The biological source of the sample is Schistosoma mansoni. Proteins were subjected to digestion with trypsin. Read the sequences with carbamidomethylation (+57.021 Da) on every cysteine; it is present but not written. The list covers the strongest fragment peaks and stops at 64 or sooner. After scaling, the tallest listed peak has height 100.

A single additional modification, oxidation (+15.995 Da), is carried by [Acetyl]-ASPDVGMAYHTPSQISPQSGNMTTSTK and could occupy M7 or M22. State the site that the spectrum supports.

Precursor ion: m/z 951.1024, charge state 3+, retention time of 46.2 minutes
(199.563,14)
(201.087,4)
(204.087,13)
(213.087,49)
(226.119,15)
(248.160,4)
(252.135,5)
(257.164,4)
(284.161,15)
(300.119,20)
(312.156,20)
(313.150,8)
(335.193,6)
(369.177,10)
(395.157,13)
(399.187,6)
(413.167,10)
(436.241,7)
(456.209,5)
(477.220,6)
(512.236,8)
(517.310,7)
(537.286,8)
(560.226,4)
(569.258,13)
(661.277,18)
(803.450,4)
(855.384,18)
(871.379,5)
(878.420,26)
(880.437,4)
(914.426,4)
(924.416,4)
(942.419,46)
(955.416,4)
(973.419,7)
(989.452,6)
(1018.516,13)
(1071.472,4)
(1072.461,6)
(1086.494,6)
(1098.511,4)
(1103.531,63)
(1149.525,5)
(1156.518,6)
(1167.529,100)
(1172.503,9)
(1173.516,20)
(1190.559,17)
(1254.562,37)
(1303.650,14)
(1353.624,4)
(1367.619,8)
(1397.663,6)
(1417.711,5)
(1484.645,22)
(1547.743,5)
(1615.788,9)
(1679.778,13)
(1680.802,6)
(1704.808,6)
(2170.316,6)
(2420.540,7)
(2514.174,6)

The modification resides on M22; written in full, [Acetyl]-ASPDVGMAYHTPSQISPQSGNM[Oxidation]TTSTK. For y9 at 942.419, y11 at 1167.529 and y12 at 1254.562, M22 gives a match and placement on M7 gives none.

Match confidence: near certain, 99%
What each peak is: b2 201.087, internal PD 213.087, internal PQ 226.119, y2 248.160, internal SPD 300.119, internal PDV 312.156, internal PSQ 313.150, y3 335.193, internal PDVG 369.177, b4-18 395.157, internal SPDV 399.187, b4 413.167, y4 436.241, b5 512.236, y5 537.286, b6 569.258, y8 855.384, y9-64 878.420, y9-18 924.416, y9 942.419, b10 1071.472, y11-64 1103.531, y11-18 1149.525, y11 1167.529, b11 1172.503, y12-64 1190.559, y12 1254.562, y13-64 1303.650, b14 1484.645, y16-64 1615.788, y16 1679.778